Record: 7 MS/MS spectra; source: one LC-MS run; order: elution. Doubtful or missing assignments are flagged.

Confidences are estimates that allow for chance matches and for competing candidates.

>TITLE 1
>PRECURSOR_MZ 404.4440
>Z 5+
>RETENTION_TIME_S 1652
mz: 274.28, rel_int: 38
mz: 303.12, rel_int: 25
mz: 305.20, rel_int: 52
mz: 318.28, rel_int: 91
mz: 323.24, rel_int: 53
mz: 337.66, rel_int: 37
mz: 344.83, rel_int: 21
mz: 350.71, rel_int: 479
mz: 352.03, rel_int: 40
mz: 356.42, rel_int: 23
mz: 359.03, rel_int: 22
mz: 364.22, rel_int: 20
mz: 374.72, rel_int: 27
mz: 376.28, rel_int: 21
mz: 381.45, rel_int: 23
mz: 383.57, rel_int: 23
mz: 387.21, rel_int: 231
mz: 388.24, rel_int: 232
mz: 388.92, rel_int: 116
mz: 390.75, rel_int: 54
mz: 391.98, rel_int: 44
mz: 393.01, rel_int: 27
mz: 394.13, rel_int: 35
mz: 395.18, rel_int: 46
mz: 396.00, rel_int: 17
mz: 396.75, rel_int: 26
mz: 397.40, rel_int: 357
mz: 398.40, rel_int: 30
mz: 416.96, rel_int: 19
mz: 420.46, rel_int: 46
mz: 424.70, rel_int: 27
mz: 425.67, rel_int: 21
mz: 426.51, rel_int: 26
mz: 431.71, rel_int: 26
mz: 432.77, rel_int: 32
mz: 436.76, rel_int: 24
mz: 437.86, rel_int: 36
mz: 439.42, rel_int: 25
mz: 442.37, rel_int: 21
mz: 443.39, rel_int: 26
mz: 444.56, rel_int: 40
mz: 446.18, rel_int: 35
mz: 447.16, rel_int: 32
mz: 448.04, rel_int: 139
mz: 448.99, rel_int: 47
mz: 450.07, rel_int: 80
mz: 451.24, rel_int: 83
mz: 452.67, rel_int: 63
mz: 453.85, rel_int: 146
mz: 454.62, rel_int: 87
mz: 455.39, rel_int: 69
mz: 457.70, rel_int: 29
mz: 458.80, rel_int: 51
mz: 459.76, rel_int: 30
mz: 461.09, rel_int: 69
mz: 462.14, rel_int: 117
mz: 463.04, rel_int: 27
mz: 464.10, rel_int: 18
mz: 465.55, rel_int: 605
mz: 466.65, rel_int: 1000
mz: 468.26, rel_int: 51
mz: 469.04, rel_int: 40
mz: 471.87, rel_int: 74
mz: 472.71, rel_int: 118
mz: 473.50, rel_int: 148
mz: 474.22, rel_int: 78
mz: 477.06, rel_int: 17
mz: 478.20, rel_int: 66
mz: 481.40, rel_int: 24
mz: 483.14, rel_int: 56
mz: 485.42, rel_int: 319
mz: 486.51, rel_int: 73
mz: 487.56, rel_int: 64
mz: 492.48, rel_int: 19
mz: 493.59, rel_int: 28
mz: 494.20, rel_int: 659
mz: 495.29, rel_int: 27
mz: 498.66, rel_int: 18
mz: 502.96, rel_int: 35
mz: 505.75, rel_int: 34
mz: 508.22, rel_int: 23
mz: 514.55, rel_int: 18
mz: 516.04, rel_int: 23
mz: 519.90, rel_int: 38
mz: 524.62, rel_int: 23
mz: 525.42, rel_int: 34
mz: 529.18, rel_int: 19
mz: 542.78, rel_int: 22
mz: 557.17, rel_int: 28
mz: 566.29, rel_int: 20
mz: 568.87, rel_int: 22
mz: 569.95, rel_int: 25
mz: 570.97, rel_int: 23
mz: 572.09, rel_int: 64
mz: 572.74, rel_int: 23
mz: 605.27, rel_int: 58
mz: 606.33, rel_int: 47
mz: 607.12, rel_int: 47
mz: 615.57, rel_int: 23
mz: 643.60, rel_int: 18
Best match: unidentified

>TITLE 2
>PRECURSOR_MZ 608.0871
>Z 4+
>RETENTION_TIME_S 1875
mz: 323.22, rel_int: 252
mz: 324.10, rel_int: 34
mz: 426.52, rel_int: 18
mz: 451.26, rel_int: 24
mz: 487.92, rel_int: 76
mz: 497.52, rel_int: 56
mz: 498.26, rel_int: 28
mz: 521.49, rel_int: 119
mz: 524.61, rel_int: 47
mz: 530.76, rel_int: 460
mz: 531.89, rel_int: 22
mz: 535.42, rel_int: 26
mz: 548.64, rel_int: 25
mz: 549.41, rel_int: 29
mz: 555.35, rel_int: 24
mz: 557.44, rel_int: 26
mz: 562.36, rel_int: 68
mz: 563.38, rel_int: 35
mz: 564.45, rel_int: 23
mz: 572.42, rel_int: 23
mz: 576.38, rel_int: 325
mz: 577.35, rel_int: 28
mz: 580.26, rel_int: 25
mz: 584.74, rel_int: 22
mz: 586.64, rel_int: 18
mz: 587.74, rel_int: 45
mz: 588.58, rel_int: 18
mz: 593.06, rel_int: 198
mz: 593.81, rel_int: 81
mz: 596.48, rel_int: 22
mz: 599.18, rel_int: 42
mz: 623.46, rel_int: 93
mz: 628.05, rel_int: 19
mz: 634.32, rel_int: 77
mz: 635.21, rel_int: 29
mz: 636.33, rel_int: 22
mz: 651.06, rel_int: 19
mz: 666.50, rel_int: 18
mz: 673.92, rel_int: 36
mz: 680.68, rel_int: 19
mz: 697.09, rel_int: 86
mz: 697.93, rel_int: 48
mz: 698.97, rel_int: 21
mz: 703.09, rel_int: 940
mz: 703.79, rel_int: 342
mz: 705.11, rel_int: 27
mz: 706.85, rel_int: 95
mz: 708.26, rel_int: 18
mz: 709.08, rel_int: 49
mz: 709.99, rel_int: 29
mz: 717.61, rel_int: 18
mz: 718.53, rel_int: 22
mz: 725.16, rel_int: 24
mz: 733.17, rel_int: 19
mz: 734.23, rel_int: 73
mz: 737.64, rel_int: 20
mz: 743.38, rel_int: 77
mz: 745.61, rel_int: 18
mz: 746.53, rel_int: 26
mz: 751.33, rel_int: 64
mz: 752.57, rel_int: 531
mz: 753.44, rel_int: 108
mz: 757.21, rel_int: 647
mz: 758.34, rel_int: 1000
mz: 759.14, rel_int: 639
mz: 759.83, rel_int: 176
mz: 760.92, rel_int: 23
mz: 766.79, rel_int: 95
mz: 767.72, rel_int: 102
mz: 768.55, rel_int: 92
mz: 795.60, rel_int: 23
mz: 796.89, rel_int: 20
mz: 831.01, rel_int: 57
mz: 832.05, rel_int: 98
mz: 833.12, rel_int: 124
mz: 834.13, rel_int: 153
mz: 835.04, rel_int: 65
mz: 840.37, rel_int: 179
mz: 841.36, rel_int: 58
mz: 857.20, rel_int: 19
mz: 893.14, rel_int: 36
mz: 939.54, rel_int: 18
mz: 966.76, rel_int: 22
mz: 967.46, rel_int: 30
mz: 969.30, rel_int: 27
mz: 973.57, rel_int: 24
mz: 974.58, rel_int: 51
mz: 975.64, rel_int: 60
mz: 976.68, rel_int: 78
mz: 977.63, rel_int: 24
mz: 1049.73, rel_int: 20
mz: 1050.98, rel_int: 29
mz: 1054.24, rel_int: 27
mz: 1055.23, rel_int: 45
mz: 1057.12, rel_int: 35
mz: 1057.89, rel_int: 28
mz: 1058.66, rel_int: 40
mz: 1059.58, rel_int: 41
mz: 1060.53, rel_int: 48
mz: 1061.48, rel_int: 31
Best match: not identified

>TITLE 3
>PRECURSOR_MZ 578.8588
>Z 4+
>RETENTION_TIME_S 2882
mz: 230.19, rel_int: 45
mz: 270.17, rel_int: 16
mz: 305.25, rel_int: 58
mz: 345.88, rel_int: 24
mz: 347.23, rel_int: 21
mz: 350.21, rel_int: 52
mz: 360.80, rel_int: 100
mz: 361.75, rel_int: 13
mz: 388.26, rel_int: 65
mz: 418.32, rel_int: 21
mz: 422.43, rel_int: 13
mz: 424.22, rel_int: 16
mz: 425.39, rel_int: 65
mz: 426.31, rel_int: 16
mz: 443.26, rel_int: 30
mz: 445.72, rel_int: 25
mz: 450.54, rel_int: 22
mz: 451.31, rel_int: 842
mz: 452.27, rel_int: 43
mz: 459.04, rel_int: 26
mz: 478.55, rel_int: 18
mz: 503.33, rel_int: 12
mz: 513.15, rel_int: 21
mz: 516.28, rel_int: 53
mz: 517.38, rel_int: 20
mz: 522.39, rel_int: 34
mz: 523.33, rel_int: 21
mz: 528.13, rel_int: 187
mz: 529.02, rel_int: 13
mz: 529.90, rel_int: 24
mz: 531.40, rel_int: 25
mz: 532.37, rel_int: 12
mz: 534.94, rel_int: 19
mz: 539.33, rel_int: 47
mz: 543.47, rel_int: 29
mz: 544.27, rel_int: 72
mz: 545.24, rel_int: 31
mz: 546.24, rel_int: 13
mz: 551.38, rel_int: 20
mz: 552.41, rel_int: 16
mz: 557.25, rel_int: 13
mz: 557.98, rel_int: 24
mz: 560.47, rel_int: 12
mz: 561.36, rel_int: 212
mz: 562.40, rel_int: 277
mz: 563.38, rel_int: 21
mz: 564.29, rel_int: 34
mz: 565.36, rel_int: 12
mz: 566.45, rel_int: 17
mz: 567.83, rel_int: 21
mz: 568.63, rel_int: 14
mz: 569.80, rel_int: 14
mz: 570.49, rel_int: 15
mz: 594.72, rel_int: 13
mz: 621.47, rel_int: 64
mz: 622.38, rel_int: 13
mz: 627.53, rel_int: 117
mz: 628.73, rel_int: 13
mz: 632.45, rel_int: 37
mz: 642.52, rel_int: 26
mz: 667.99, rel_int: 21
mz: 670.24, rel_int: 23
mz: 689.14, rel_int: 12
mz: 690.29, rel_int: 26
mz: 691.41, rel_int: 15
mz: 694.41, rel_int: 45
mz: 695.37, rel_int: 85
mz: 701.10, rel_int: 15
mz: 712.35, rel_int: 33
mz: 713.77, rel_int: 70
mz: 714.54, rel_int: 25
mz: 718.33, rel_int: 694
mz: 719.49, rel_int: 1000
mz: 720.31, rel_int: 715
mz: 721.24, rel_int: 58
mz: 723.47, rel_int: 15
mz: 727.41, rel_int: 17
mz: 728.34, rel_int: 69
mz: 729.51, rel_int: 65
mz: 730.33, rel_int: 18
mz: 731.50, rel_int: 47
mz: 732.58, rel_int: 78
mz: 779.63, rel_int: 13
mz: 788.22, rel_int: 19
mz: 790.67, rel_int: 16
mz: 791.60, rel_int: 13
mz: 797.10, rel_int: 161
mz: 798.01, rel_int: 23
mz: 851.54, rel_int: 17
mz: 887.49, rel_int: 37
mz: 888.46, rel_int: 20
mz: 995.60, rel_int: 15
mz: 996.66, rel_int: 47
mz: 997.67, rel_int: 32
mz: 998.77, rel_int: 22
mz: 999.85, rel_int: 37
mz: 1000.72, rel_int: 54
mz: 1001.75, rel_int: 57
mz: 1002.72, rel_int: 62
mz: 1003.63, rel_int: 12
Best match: none found

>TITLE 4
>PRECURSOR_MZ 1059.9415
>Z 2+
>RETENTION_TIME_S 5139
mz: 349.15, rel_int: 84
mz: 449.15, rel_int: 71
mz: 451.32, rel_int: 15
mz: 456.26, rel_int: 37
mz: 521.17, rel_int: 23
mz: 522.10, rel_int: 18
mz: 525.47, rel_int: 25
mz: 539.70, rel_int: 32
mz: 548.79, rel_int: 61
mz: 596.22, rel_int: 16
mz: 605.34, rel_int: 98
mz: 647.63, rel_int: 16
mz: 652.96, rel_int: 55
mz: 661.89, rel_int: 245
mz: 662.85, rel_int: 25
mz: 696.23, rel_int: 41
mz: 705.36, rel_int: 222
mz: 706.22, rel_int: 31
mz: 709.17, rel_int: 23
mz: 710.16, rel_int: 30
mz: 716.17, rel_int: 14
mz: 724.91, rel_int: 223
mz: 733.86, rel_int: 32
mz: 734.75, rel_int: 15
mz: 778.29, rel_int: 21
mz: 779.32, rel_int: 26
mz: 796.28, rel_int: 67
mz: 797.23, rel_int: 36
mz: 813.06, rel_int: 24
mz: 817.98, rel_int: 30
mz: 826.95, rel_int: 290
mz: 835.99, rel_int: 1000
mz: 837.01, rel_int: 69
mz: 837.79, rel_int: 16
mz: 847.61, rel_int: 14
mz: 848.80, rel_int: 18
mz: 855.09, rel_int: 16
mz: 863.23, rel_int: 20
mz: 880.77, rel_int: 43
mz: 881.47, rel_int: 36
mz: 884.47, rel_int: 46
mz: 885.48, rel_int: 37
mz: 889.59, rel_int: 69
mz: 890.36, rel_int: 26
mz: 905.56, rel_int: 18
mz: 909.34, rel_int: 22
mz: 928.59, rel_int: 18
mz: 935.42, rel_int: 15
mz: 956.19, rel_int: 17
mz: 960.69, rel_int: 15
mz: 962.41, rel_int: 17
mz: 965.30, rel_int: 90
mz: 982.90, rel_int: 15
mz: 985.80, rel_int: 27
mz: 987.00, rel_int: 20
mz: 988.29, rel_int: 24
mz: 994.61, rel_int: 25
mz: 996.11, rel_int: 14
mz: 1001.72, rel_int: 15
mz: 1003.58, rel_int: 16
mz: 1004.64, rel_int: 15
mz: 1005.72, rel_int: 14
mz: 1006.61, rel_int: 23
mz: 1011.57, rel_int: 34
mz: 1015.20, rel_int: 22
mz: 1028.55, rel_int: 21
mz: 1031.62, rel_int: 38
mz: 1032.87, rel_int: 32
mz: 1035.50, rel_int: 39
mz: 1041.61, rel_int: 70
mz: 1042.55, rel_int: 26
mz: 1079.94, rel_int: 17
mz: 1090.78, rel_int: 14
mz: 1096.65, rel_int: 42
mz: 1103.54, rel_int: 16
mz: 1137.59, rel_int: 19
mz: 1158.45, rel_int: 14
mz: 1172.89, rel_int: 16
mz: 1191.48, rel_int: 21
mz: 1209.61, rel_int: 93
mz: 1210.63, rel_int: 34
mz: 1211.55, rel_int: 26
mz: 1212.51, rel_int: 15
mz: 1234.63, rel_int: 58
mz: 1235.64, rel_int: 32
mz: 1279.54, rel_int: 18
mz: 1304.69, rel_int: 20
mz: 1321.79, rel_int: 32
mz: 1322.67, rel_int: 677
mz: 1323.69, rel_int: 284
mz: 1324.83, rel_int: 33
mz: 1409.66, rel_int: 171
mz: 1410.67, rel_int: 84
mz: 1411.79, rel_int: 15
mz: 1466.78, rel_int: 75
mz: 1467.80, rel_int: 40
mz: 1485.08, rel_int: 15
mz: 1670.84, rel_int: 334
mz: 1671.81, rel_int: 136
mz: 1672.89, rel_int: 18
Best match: none found

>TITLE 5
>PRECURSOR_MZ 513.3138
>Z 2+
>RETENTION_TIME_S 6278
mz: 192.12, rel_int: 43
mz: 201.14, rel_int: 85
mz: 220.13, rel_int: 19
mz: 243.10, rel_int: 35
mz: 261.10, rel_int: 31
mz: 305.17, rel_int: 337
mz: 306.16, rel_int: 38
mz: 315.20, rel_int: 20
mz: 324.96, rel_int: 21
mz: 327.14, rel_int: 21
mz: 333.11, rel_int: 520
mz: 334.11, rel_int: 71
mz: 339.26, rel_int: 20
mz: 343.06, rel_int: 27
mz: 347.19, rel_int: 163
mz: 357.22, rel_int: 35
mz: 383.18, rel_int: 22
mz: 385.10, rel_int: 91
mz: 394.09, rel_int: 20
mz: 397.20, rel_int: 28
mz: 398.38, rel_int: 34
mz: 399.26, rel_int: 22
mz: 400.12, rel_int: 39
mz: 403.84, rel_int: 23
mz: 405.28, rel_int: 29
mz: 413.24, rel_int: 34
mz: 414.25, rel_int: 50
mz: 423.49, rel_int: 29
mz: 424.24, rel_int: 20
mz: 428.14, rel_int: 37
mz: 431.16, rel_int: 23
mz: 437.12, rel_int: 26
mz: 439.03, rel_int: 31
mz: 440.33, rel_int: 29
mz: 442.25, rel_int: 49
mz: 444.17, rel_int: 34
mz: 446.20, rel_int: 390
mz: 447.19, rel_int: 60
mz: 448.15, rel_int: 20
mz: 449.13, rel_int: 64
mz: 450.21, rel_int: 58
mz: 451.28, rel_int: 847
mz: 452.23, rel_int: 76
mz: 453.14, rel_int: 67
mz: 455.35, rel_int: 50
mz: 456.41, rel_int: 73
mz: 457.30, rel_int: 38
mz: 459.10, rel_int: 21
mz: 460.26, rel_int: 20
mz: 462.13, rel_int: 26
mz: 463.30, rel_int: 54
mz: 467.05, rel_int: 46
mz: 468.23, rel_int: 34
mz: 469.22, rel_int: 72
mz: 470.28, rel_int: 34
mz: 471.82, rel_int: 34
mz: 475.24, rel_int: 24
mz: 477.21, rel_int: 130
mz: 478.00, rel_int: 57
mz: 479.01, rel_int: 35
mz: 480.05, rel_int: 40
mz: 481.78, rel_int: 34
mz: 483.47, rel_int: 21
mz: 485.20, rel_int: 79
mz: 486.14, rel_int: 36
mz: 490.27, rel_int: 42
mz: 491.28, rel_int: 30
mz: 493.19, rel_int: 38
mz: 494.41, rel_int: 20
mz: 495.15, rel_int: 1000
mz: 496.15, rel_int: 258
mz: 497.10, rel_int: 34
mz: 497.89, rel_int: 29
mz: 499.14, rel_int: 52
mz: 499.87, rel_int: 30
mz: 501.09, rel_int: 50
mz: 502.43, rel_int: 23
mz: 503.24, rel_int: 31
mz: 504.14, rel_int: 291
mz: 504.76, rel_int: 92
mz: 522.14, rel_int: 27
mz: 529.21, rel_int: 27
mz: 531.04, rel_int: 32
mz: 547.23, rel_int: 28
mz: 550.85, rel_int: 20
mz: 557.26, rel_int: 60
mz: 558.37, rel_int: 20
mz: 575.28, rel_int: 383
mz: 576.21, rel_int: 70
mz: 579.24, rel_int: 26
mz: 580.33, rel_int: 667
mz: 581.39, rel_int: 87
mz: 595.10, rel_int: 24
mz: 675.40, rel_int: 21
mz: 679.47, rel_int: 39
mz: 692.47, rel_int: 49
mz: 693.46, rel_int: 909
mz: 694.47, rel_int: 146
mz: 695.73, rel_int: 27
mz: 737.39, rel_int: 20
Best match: no confident match

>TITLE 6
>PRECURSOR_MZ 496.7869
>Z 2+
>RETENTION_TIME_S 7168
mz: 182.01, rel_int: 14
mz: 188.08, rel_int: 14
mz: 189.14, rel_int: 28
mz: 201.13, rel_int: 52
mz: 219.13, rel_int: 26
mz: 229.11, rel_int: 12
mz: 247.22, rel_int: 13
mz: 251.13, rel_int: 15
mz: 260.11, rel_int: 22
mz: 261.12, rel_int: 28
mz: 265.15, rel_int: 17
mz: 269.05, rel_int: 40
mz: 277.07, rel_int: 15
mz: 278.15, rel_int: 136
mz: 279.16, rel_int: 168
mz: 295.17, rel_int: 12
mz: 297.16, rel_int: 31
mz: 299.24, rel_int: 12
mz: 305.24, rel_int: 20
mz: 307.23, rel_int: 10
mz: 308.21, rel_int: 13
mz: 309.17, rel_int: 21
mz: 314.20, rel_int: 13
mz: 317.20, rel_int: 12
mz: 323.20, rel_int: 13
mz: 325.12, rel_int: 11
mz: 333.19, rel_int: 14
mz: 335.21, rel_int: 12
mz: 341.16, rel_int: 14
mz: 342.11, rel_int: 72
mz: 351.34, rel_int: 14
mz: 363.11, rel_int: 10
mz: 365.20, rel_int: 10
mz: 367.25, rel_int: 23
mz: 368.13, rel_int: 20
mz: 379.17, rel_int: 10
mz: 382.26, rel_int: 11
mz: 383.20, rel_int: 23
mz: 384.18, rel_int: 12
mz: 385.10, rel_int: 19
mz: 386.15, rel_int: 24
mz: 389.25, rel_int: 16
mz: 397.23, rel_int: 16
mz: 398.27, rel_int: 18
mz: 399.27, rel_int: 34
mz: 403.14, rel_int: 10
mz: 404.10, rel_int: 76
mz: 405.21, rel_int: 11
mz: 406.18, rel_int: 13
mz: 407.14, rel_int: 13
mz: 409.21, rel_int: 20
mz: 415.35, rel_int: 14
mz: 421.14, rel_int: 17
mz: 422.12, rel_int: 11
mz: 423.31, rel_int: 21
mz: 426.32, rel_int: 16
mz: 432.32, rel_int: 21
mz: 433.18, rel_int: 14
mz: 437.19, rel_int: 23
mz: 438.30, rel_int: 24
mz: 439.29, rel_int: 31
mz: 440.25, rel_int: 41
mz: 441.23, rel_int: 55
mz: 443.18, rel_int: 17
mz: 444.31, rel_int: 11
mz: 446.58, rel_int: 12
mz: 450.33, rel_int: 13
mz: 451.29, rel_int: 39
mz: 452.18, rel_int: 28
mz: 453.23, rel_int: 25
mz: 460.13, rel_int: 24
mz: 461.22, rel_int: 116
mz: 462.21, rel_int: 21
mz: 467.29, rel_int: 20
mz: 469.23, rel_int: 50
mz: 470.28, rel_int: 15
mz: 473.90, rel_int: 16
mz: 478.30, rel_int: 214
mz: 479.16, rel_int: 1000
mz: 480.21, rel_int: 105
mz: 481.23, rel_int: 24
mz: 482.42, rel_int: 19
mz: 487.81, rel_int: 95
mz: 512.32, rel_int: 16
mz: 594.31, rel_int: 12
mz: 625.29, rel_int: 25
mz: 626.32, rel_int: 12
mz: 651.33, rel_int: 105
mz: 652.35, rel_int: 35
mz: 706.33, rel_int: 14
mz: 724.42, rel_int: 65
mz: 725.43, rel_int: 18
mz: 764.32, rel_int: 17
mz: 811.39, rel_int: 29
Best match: no reliable match

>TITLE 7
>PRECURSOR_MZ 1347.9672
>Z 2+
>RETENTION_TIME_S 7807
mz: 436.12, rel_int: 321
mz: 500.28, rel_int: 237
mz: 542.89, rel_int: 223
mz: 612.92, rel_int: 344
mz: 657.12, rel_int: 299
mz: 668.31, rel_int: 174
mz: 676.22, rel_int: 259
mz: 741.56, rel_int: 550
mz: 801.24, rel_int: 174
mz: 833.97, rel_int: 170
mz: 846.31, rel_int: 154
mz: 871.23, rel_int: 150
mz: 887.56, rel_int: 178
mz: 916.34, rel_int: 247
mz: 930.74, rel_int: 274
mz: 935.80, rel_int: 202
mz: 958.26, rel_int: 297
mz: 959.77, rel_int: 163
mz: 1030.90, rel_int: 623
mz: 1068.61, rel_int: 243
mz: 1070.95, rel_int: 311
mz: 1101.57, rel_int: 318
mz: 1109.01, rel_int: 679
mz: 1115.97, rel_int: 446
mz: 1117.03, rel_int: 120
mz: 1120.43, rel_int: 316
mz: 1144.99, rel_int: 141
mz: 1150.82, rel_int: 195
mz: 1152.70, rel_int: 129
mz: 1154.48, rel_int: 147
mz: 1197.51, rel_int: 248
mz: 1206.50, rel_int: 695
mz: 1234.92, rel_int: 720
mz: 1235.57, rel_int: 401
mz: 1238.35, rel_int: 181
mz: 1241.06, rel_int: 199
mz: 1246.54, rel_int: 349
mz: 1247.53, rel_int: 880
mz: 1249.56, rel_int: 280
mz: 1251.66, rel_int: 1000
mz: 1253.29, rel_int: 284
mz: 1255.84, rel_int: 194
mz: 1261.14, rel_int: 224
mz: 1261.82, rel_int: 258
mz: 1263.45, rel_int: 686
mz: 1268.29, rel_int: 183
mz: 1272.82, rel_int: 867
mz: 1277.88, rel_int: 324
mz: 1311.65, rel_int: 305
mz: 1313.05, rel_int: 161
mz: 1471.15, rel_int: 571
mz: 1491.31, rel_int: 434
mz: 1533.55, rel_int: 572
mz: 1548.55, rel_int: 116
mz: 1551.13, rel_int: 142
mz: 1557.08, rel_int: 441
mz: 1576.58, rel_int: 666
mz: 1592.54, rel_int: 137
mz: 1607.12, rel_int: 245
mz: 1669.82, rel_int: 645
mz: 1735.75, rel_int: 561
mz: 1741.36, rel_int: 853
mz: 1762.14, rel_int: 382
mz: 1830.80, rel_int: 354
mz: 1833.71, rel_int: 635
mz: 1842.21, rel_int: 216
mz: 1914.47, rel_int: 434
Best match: no reliable match

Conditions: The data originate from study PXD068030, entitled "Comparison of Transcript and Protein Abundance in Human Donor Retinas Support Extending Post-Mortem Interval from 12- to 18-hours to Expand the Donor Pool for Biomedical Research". Organism: Homo sapiens. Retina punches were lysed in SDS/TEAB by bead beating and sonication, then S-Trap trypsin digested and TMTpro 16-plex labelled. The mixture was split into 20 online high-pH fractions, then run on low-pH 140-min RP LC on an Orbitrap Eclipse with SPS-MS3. Recorded for this sample: material: retina (macular punch inferior to fovea); mixed in multiplex: post-mortem interval 12 h and 18 h, 7 donors; fraction: high pH fraction 24% acetonitrile. Proteolysis: trypsin. Spectra were acquired by CID fragmentation; the instrument was Orbitrap Eclipse. Expect fragment mass errors of up to 0.5 m/z.